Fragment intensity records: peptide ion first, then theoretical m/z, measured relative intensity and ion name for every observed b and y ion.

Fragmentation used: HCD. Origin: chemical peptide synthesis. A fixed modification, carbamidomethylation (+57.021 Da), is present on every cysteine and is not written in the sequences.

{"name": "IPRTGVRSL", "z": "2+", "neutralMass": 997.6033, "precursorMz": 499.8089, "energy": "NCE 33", "Mz": [132.102, 211.144, 219.134, 367.245, 390.746, 394.741, 434.262, 443.267, 531.325, 624.383, 632.373], "y": [50, 20, 40, 20, 90, 20, 60, 1000, 30, 30, 80], "annotation": ["y1", "b2", "y2", "b3", "b7^2", "y7^2", "b8^2", "y8^2", "y5", "b6", "y6"]}

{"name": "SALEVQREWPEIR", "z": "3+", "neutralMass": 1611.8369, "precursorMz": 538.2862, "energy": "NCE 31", "Mz": [159.076, 175.119, 257.653, 272.160, 288.203, 401.203, 417.246, 457.241, 493.264, 514.298, 557.294, 606.828, 671.349, 700.378, 719.870, 727.891, 763.410, 829.420, 913.474], "y": [210, 70, 50, 60, 220, 30, 20, 30, 50, 220, 140, 530, 860, 50, 10, 1000, 90, 20, 40], "annotation": ["b2", "y1", "y4^2", "b3", "y2", "b4", "y3", "b8^2", "y7^2", "y4", "y8^2", "y9^2", "y10^2", "y5", "b12^2", "y11^2", "y12^2", "y6", "b8"]}

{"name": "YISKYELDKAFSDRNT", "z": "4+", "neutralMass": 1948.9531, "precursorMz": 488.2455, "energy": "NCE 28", "Mz": [120.066, 277.155, 370.172, 390.210, 469.738, 505.237, 527.252, 529.599, 558.609, 583.794, 592.269, 596.304, 648.315, 729.847, 739.337, 793.894, 810.374, 837.410, 938.469], "y": [50, 80, 20, 30, 50, 40, 60, 100, 1000, 90, 160, 430, 110, 450, 140, 40, 70, 80, 20], "annotation": ["y1", "b2", "y6^2", "y3", "y8^2", "y4", "y9^2", "y13^3", "y14^3", "y10^2", "y5", "y15^3", "y11^2", "y12^2", "y6", "y13^2", "y7", "y14^2", "y8"]}

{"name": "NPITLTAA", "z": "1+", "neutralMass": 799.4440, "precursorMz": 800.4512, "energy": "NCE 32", "Mz": [161.092, 212.103, 325.187, 426.235, 539.319, 640.366], "y": [42, 284, 1000, 547, 84, 95], "annotation": ["y2", "b2", "b3", "b4", "b5", "b6"]}

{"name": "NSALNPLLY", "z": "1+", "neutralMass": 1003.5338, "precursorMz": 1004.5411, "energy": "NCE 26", "Mz": [202.082, 273.119, 295.165, 386.203, 408.249, 500.246, 505.302, 597.299, 619.345, 710.383, 732.429, 823.467], "y": [90, 180, 90, 190, 20, 290, 1000, 70, 150, 200, 10, 240], "annotation": ["b2", "b3", "y2", "b4", "y3", "b5", "y4", "b6", "y5", "b7", "y6", "b8"]}